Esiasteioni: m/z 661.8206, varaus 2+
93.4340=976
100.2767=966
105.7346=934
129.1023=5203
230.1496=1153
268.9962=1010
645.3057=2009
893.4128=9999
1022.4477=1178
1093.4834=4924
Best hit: TKAEPQADGSYR
Est. probability: 0.90
Elemental formula: C55H87N17O21
Share of listed intensity explained: 61%
Cleavages seen: 3 of 11
Protein: 3-methylmercaptopropionyl-CoA dehydrogenase (PA4199, Q9HWI2)
Organism: Pseudomonas aeruginosa
Precursor neutral mass: 1321.627 Da
Explained peaks: 893.4128: y8 | 1022.4477: y9 | 1093.4834: y10 | 230.1496: b2

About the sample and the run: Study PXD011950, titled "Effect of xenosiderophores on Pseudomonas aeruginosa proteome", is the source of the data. The sample material stems from Pseudomonas aeruginosa PAO1. Cells lysed by sonication; protein precipitated with ammonium acetate in methanol, reduced, alkylated and digested with trypsin; nanoLC-MS/MS on an EASY-nLC 1000 with a Q Exactive Plus, label-free shotgun proteomics. Recorded for this sample: strain: PAO1; material: cell lysate; medium: iron-starvation medium. Protein digestion was performed with trypsin.